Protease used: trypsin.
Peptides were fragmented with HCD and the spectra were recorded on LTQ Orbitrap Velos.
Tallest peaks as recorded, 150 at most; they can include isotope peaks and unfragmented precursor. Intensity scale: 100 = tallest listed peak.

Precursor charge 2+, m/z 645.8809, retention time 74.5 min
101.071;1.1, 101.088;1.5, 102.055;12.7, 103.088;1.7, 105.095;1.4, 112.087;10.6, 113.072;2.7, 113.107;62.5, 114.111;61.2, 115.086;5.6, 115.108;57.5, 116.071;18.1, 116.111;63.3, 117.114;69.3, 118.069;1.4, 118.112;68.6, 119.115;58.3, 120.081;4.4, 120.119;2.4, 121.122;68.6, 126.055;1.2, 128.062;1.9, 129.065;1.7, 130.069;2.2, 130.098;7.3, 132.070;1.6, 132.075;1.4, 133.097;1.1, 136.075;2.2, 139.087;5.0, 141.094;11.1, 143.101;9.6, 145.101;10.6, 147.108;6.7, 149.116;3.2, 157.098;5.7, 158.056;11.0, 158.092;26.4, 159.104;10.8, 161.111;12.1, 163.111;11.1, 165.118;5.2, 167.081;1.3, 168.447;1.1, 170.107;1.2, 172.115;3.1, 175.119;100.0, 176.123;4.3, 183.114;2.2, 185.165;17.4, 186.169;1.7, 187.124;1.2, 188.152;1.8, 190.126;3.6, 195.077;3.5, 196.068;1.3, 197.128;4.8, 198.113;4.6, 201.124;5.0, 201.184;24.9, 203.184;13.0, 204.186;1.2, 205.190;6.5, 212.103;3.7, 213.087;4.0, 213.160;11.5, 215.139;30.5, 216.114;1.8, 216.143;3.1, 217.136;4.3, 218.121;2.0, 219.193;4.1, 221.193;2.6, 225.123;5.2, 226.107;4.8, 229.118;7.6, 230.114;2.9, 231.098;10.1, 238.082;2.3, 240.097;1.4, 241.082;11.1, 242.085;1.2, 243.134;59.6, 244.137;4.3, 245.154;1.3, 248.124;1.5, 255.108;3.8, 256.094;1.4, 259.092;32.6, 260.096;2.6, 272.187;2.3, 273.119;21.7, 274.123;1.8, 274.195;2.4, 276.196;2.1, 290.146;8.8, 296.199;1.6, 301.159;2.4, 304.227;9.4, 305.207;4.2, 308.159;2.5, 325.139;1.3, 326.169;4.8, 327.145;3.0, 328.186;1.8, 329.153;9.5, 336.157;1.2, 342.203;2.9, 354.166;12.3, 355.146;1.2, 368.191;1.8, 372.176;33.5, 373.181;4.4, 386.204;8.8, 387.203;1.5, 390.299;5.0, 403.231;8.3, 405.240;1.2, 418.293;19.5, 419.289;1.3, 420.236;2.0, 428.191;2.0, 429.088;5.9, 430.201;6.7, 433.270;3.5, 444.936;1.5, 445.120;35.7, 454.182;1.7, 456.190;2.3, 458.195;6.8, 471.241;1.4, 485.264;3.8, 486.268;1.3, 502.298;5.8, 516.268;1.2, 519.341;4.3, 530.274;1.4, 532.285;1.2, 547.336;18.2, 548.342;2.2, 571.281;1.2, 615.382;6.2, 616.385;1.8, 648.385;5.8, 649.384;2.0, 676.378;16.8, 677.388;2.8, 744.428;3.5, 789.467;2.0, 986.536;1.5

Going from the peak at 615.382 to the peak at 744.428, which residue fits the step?
They sit 129.046 apart, and that matches glutamate (E) (residue mass 129.043).

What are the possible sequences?
(itraq8)-LEELVLDR 99%

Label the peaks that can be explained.
175.119 -> y1, 290.146 -> y2, 403.231 -> y3, 502.298 -> y4, 615.382 -> y5, 744.428 -> y6, 418.293 -> b1, 547.336 -> b2, 676.378 -> b3, 789.467 -> b4, 158.092 -> y1-NH3, 273.119 -> y2-NH3, 386.204 -> y3-NH3, 390.299 -> a1, 519.341 -> a2, 648.385 -> a3, 328.186 -> internal VLD, 342.203 -> internal ELV, 354.166 -> internal EEL-H2O, 372.176 -> internal EEL, 471.241 -> internal EELV, 102.055 -> immonium E, 112.087 -> immonium R-NH3, 305.207 -> tag ion, 113.107 -> reporter ion, 114.111 -> reporter ion, 115.108 -> reporter ion, 116.111 -> reporter ion, 117.114 -> reporter ion, 118.112 -> reporter ion, 119.115 -> reporter ion, 120.119 -> reporter ion, 121.122 -> reporter ion, 176.123 -> y1 M+1, 274.123 -> y2-NH3 M+1, 373.181 -> internal EEL M+1, 387.203 -> y3-NH3 M+1, 419.289 -> b1 M+1, 548.342 -> b2 M+1, 616.385 -> y5 M+1, 649.384 -> a3 M+1, 677.388 -> b3 M+1

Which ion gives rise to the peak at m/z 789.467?
m/z: 789.467 | Ion: b4 | Description: the first 4 residues (LEEL), charge 1+

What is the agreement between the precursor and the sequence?
m/z calculated: 645.8822. Resulting error: -2.0 ppm.

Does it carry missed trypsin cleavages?
Count: 0.